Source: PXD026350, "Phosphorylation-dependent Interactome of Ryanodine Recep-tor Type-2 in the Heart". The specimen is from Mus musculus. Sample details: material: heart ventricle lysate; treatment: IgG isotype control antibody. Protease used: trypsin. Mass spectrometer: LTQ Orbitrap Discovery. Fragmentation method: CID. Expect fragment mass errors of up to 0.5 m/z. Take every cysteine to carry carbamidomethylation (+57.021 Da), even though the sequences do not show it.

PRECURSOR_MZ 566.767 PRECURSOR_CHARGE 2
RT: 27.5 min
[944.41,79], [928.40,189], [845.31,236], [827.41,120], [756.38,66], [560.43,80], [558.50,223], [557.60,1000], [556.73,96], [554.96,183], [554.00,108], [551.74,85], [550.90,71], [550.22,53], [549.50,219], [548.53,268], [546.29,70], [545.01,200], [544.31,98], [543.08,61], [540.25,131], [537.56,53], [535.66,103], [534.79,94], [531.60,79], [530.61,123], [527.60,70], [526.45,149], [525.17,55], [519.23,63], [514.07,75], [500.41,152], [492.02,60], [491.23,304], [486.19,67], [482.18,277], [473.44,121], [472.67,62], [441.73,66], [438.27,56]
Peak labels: 557.60 -> precursor-H2O(2+), 491.23 -> b(10)-H2O(2+), 845.31 -> y(8), 928.40 -> b(9), 500.41 -> b(10)(2+), 540.25 -> y(5), 827.41 -> b(8), 944.41 -> y(9), 756.38 -> b(7), 472.67 -> y(9)(2+)
Likeliest peptide: STVPHAYATAD (confidence 0.99)
PTMs: none
Formula: C49H73N13O18
Monoisotopic mass: 1131.5197 Da
Bonds covered: 7 of 10
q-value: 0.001
Protein: Pyruvate dehydrogenase protein X component, mitochondrial (Pdhx, Q8BKZ9)
Organism: Mus musculus
Precursor neutral mass: 1131.519 Da
Termini: one end was not made by the enzyme